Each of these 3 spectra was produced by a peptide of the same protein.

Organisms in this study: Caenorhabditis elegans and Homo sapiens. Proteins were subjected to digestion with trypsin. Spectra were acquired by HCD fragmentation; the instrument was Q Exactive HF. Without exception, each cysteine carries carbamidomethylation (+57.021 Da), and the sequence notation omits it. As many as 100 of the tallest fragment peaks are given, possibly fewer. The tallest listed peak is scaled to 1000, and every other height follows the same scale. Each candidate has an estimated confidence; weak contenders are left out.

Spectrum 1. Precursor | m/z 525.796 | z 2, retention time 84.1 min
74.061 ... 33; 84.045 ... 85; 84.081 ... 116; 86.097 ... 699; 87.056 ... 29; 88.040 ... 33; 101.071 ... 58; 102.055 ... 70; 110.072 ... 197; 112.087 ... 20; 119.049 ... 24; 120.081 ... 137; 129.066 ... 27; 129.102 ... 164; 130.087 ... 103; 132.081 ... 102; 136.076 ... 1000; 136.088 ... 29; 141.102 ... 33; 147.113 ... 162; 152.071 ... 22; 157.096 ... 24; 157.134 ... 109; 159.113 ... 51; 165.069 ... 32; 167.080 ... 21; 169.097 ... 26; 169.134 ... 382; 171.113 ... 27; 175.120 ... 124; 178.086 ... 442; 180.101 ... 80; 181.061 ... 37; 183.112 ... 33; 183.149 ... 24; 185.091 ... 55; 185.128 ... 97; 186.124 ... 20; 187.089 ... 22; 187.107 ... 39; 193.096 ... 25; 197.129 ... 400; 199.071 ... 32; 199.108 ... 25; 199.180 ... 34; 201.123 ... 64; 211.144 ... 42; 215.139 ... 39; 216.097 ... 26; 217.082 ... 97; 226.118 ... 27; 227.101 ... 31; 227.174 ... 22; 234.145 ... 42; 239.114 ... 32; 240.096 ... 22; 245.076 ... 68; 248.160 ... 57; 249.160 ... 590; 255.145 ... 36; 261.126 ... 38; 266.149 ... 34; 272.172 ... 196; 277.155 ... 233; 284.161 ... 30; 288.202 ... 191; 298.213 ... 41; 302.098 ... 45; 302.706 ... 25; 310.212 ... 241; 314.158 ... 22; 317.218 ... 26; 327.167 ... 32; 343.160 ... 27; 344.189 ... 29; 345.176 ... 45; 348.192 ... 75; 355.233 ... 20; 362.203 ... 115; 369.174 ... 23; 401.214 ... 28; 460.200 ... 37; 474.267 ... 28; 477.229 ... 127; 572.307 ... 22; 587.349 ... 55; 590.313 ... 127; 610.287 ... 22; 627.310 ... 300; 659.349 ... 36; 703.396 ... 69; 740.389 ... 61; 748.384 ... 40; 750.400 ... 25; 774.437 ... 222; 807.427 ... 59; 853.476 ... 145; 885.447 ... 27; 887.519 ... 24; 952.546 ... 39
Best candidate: YLAIIDNTK
Match probability: 99%
Ion assignments:
immonium Y 136.08
immonium L/I 86.10
a2 249.16
b2 277.16
y7 774.44
y1-H2O 129.10
y1 147.11
y4 477.23
y5 590.31
immonium K-NH3 84.08
y3 362.20
y1-NH3 130.09
b3 348.19
y6 703.40
y2 248.16
y3-NH3 345.18
internal-LAI 298.21
y4-NH3 460.20
immonium T 74.06
immonium D 88.04
immonium N 87.06
y3-H2O 344.19
internal-IDN 343.16
y8 887.52
y5-H2O 572.31

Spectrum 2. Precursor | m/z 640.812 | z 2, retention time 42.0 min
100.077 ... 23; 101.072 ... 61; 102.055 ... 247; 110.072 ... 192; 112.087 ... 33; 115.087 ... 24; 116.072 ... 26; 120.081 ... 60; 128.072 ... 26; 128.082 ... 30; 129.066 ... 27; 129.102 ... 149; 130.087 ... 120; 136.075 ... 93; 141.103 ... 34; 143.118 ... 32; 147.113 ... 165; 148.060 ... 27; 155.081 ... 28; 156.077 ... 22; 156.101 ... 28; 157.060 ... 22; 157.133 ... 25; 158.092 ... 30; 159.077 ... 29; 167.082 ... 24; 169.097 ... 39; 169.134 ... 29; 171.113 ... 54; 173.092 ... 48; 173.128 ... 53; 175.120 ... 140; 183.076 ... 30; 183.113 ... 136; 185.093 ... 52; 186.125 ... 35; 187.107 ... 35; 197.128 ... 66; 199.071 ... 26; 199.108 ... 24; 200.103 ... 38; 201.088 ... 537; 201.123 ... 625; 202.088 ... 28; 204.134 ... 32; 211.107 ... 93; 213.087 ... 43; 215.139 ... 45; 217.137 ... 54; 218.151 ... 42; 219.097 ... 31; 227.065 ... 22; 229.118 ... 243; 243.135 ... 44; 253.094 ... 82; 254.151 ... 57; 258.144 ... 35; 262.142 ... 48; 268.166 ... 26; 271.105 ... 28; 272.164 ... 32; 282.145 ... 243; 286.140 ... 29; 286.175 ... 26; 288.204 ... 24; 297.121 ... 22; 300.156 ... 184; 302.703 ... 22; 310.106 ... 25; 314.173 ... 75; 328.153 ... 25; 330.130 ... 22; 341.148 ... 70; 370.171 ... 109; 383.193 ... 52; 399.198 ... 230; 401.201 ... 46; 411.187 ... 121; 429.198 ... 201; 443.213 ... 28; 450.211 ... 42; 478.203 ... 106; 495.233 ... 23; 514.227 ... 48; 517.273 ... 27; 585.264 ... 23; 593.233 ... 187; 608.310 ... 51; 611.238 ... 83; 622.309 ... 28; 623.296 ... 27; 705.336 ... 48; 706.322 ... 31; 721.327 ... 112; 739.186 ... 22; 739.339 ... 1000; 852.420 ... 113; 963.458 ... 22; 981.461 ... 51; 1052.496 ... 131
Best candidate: EVAEIPGADHDK
Match probability: 99%
Ion assignments:
y7 739.34
a2 201.12
internal-AE 201.09
a1 102.06
b2 229.12
b3-H2O 282.15
y3 399.20
b4 429.20
immonium H 110.07
internal-PGADHD 593.23
b3 300.16
y1 147.11
y1-H2O 129.10
y10 1052.50
b4-H2O 411.19
y1-NH3 130.09
y8 852.42
y7-H2O 721.33
y7^2+ 370.17
internal-PGADH 478.20
b2-H2O 211.11
internal-DH 253.09
internal-AEI 314.17
internal-PGAD 341.15
internal-GA-CO 101.07
internal-VA 171.11
y9 981.46
y2 262.14
y4 514.23
internal-AE-CO 173.09
a4 401.20
internal-EI-CO 215.14
internal-EI 243.14
a3 272.16
internal-VA-CO 143.12
internal-AE-H2O 183.08
internal-AE isotope 202.09
internal-PG 155.08
internal-GA 129.07
internal-IPG 268.17
y5 585.26
y9-H2O 963.46

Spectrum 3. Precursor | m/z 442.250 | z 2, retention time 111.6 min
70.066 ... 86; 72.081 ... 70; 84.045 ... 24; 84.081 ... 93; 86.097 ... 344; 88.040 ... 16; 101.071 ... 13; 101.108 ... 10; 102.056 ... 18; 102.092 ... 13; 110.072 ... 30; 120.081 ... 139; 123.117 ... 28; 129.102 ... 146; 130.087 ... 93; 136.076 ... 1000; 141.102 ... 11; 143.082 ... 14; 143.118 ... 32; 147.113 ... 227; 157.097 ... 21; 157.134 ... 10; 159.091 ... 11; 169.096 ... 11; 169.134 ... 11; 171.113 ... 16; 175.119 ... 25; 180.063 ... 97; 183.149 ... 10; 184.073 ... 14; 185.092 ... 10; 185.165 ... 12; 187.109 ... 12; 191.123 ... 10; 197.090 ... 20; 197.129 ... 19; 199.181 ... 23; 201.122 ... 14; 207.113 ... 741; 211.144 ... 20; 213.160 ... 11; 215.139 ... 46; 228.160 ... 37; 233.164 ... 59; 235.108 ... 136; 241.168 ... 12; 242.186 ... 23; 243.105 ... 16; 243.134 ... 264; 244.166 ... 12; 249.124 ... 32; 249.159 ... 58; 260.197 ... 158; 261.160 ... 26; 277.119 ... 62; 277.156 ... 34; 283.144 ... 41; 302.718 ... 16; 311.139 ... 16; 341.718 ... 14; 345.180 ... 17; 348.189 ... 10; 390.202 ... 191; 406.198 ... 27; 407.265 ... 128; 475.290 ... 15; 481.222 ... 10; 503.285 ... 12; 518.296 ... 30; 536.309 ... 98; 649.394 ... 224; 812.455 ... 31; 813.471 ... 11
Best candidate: AYLEFLK
Match probability: 99%
Ion assignments:
immonium Y 136.08
a2 207.11
immonium L/I 86.10
internal-LE 243.13
y1 147.11
y5 649.39
internal-LEF 390.20
y2 260.20
y1-H2O 129.10
immonium F 120.08
b2 235.11
y3 407.27
y4 536.31
immonium K-NH3 84.08
y1-NH3 130.09
internal-EF 277.12
internal-FL-CO 233.16
internal-YL-CO 249.16
internal-LE-CO 215.14
internal-YL 277.16
internal-EF-CO 249.12
y6 812.46
y4-H2O 518.30
internal-YLE 406.20
internal-FL 261.16
immonium E-H2O 84.05
y2-H2O 242.19
immonium E 102.06
internal-LEFL 503.29
immonium K 101.11
b3 348.19

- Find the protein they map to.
  Signal recognition particle subunit SRP68 (srpa-68, Q20822, Caenorhabditis elegans).

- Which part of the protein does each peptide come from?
  AYLEFLK (346-352), YLAIIDNTK (360-368), EVAEIPGADHDK (391-402).

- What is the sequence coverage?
  28/622 residues (5%).